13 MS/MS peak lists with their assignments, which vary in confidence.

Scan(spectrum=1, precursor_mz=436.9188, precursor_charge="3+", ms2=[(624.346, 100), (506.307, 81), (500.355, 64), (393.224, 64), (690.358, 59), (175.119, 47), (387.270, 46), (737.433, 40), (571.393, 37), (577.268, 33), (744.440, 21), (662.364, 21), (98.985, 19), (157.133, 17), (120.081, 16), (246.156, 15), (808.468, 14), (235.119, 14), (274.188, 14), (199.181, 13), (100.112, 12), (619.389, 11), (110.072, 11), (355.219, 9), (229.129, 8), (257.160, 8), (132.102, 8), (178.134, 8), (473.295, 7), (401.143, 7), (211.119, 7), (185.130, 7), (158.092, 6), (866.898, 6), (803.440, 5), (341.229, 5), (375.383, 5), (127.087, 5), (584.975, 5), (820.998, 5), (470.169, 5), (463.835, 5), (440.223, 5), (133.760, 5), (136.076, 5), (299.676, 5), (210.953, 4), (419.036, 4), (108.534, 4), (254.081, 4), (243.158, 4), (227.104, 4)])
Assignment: HPEVGGLIIFAR, 99%
Monoisotopic mass: 1307.7350 Da
Measured neutral mass: 1307.735 Da
Annotation:
ion	m/z
y4	506.307
y3	393.224
b7	690.358
y1	175.119
b6	577.268
a7	662.364
immonium F	120.081
y2	246.156
b2	235.119
y5	619.389
immonium H	110.072
y2-NH3	229.129
y9^2+	473.295
y1-NH3	158.092
b8	803.440
internal PE	227.104

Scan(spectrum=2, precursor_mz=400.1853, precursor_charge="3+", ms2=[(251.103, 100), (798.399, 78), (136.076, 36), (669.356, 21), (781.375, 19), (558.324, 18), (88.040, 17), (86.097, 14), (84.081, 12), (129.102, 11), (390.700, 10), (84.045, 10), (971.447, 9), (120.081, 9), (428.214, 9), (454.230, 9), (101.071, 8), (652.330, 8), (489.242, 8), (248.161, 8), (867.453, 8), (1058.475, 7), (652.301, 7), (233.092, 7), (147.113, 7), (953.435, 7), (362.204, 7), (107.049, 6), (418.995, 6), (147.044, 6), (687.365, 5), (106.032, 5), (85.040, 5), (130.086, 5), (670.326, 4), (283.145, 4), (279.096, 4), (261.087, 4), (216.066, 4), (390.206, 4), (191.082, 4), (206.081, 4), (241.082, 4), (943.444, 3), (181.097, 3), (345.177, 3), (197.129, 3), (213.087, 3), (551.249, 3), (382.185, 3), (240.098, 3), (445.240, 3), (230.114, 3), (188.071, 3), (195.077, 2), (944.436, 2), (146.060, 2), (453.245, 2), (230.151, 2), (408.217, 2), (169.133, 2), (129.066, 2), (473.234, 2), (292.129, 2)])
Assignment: SSPM(+15.99)TVGDFNK, 55%; else none of these, 45%
Measured neutral mass: 1197.534 Da
Annotation:
ion	m/z
immonium D	88.040
immonium K-NH3	84.081
y1-H2O	129.102
y7^2+	390.700
immonium F	120.081
y1	147.113
y1-NH3	130.086
y7-NH3^2+	382.185
y3	408.217

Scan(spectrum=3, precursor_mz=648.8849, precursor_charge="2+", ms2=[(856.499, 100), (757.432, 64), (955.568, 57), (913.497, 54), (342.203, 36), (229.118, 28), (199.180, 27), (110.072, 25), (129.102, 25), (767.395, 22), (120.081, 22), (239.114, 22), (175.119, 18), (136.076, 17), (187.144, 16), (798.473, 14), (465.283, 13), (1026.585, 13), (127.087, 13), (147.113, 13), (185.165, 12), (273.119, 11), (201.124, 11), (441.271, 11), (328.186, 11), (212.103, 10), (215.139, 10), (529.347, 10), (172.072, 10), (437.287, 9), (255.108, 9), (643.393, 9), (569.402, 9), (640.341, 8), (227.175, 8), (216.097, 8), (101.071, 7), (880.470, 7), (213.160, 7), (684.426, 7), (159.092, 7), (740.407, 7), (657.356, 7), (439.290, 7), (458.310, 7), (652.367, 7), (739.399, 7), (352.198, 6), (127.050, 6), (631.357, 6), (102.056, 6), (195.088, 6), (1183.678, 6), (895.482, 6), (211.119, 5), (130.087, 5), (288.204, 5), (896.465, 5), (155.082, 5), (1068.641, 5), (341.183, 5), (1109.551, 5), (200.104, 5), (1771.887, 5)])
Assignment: LDIVVNNAGILR, 99%
Monoisotopic mass: 1295.7561 Da
Measured neutral mass: 1295.755 Da
Annotation:
ion	m/z
y8	856.499
y7	757.432
y9	955.568
b3	342.203
b2	229.118
internal IL-CO	199.180
y1	175.119
internal IV-CO	185.165
a2	201.124
b4	441.271
internal DIV	328.186
y5	529.347
y6	643.393
internal IL	227.175
internal IV	213.160
y7-NH3	740.407
y4	458.310
y11	1183.678
y2	288.204
y10	1068.641

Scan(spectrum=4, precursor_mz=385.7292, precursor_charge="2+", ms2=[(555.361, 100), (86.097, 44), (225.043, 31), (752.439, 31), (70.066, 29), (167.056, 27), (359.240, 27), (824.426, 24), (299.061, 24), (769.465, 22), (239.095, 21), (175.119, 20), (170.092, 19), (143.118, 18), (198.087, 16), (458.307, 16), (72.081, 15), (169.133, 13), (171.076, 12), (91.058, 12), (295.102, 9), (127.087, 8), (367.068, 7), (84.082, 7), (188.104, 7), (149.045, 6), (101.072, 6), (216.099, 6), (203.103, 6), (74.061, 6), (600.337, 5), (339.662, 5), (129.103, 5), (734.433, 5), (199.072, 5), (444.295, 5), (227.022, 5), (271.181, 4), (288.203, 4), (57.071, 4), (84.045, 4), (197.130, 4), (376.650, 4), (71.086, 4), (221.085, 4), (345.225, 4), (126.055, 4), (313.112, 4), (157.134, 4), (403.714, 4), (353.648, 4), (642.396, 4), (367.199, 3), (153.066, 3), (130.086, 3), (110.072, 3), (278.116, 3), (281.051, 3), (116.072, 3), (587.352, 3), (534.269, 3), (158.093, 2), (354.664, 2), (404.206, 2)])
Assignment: QSPVAIR, 99%
Monoisotopic mass: 769.4446 Da
Measured neutral mass: 769.444 Da
Annotation:
ion	m/z
y5	555.361
immonium L/I	86.097
immonium P	70.066
y3	359.240
y1	175.119
b2-H2O	198.087
y4	458.307
immonium V	72.081
internal PV-CO	169.133
a2	188.104
a1	101.072
b2	216.099
b2-NH3	199.072
y2	288.203
immonium Q-NH3	84.045
internal PV	197.130
y6	642.396
y1-NH3	158.093

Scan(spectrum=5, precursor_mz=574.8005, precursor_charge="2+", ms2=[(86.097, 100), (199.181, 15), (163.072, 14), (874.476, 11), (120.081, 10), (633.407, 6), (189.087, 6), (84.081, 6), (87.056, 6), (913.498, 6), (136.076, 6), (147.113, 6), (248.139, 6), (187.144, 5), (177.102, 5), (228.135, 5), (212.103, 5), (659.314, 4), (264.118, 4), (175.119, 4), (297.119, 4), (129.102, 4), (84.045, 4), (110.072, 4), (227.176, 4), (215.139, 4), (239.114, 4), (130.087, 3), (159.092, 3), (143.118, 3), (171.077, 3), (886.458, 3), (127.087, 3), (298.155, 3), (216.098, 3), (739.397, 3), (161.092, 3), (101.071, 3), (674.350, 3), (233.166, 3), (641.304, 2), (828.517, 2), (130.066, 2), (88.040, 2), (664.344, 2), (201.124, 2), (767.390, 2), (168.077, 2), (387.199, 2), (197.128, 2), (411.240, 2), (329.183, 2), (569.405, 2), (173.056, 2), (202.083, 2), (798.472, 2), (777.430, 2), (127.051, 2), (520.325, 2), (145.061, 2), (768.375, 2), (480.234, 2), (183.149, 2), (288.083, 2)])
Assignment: DGDEVLVVFR, 98%
Monoisotopic mass: 1147.5873 Da
Measured neutral mass: 1147.586 Da
Annotation:
ion	m/z
immonium L/I	86.097
immonium F	120.081
y5	633.407
y1	175.119
immonium E-H2O	84.045
a1	88.040
b2	173.056
y4	520.325
a2	145.061
b3	288.083

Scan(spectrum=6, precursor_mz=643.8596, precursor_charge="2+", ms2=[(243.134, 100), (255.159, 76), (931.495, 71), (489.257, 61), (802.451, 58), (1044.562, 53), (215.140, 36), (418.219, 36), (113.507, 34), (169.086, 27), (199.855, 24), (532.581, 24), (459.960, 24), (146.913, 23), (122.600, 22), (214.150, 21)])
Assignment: ELLESLLAWGR, 99%
Monoisotopic mass: 1285.7030 Da
Measured neutral mass: 1285.705 Da
Annotation:
ion	m/z
b2	243.134
y8	931.495
y4	489.257
y7	802.451
a2	215.140
y3	418.219

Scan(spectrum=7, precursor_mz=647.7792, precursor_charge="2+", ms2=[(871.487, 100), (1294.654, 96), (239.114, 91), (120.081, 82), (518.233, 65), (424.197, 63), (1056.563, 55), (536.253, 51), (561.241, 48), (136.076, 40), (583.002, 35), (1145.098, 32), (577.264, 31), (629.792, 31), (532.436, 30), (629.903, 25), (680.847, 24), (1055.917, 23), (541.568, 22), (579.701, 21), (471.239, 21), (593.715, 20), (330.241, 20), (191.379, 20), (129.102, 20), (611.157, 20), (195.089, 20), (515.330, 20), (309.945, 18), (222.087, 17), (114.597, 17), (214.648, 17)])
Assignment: QHHGEENGGSSR, 60%; else none of these, 40%
Measured neutral mass: 1293.544 Da
Annotation:
ion	m/z
y6	577.264

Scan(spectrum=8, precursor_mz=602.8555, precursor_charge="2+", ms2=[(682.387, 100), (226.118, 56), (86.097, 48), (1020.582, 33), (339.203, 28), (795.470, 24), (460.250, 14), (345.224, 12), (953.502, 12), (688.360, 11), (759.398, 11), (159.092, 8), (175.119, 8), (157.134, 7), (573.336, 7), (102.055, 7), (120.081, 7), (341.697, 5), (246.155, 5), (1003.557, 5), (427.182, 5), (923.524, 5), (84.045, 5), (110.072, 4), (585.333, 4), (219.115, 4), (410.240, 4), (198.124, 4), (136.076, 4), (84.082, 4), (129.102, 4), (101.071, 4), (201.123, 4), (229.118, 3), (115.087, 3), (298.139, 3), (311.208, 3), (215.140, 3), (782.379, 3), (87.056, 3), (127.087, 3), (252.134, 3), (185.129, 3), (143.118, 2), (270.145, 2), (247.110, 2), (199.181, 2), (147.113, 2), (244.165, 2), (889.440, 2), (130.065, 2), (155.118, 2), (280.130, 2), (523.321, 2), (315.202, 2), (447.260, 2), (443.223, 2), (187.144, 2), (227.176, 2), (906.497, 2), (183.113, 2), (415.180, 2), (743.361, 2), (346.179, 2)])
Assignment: ALPQIPPLEAR, 99%
Monoisotopic mass: 1203.6976 Da
Measured neutral mass: 1203.696 Da
Annotation:
ion	m/z
y6	682.387
internal PQ	226.118
immonium L/I	86.097
y9	1020.582
internal LPQ	339.203
y7	795.470
y1	175.119
a2	157.134
immonium E	102.055
y6^2+	341.697
y2	246.155
y9-NH3	1003.557
y8	923.524
immonium E-H2O	84.045
y5	585.333
b4	410.240
internal PQ-CO	198.124
immonium Q	101.071
b2	185.129
b5	523.321
y8-NH3	906.497

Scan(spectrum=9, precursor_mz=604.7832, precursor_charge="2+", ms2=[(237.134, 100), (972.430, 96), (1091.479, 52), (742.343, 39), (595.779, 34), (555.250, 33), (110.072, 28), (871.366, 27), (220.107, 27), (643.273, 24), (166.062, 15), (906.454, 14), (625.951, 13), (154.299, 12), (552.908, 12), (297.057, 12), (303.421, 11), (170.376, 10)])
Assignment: VHTEVGHNC(+57.02)R, 90%
Monoisotopic mass: 1207.5516 Da
Measured neutral mass: 1207.552 Da
Annotation:
ion	m/z
b2	237.134
y8	972.430
y9-H2O	1091.479
y6	742.343
prec-H2O^2+	595.779
y9^2+	555.250
immonium H	110.072
y5	643.273

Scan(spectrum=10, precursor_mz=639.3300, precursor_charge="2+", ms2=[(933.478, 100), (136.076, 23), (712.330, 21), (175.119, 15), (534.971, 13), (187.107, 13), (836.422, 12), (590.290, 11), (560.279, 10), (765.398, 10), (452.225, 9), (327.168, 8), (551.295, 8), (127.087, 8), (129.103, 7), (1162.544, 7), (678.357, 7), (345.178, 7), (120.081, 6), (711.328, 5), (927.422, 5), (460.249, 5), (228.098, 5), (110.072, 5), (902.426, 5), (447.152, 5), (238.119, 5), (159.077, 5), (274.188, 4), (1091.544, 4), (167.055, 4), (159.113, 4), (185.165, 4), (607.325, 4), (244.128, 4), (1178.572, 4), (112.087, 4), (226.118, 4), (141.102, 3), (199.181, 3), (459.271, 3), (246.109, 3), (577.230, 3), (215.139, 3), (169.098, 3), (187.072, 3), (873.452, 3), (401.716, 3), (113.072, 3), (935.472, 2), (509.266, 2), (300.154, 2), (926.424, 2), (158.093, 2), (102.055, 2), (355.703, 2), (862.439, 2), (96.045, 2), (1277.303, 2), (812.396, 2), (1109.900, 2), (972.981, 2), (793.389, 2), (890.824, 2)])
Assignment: VSGTPASAFGEVR, 99%
Monoisotopic mass: 1276.6412 Da
Measured neutral mass: 1276.645 Da
Annotation:
ion	m/z
y9	933.478
y1	175.119
b2	187.107
y8	836.422
y5-NH3	590.290
y7	765.398
b4-H2O	327.168
y6	678.357
b4	345.178
immonium F	120.081
y4	460.249
internal SGT-H2O	228.098
internal GT	159.077
y2	274.188
y11	1091.544
a2	159.113
y5	607.325
b3	244.128
y12	1178.572
immonium R-NH3	112.087
b3-H2O	226.118
internal SGT	246.109
b2-H2O	169.098
internal GE	187.072
y1-NH3	158.093
immonium E	102.055

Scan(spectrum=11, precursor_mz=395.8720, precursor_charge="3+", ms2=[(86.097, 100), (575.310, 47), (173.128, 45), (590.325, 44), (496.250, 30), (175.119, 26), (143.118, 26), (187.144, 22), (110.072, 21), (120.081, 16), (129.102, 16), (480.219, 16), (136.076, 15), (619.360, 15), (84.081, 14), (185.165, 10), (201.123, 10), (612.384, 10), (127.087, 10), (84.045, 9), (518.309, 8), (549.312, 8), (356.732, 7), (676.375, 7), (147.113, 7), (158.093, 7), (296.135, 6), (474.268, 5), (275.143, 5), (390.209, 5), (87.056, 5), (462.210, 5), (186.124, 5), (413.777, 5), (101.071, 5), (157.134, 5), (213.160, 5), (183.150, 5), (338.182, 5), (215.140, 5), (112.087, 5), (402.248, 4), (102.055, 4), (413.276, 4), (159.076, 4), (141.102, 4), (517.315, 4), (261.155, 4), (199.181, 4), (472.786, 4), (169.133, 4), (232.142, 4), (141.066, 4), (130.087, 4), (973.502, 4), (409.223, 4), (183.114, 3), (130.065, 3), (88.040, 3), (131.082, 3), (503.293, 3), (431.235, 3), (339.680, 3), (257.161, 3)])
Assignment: SAHPSPLSAYR, 99%
Monoisotopic mass: 1184.5938 Da
Measured neutral mass: 1184.594 Da
Annotation:
ion	m/z
immonium L/I	86.097
y4	496.250
y1	175.119
immonium H	110.072
b5	480.219
immonium Y	136.076
y1-NH3	158.093
b3	296.135
b5-H2O	462.210
y2	338.182
immonium R-NH3	112.087
b2	159.076
b2-H2O	141.066
y3	409.223
a2	131.082

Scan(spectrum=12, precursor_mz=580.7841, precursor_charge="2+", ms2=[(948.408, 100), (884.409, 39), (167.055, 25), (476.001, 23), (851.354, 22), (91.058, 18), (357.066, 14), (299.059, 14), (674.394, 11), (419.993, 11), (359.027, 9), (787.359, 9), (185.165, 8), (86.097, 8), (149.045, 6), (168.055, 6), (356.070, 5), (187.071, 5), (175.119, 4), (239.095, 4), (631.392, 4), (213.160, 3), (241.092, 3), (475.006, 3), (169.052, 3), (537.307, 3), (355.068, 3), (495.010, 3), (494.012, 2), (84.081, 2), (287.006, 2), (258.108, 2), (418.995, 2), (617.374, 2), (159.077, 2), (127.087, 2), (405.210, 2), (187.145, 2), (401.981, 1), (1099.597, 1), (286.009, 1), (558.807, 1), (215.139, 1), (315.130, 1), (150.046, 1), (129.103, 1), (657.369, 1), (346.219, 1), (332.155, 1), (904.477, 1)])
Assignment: VLPPM(+15.99)SDTER, 90%
Monoisotopic mass: 1159.5543 Da
Measured neutral mass: 1159.554 Da
Annotation:
ion	m/z
y8	948.408
y8-CH4SO	884.409
y7	851.354
y7-CH4SO	787.359
a2	185.165
immonium L/I	86.097
y1	175.119
b2	213.160
y3	405.210

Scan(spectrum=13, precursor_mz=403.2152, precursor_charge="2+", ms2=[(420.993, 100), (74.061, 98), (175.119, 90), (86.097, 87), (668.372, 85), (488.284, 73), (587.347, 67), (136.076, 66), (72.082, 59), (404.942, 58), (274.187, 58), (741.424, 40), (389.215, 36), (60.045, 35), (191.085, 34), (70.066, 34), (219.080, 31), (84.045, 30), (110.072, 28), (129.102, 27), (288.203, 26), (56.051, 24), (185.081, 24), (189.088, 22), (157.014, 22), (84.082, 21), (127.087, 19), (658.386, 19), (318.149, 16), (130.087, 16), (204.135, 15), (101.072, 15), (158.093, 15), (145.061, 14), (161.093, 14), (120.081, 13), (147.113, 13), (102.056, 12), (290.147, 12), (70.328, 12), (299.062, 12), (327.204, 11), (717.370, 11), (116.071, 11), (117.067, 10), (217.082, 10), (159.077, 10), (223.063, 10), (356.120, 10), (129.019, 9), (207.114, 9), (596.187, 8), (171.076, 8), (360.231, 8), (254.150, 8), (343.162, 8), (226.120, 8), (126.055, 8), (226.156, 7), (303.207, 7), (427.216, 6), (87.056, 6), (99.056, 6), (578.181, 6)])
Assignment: M(+15.99)AVVVDR, 99%
Monoisotopic mass: 804.4164 Da
Measured neutral mass: 804.416 Da
Annotation:
ion	m/z
y1	175.119
y4	488.284
y5	587.347
immonium V	72.082
y3	389.215
a2	191.085
b2	219.080
y6	658.386
b3	318.149
y1-NH3	158.093
y2	290.147
b3-CH4SO	254.150

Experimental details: The sample analysed here came from Pseudomonas aeruginosa BWHPSA046. Digested with trypsin. Instrument = Q Exactive Plus. Processing: isotope clusters collapsed and converted to charge 1; other peaks left as measured.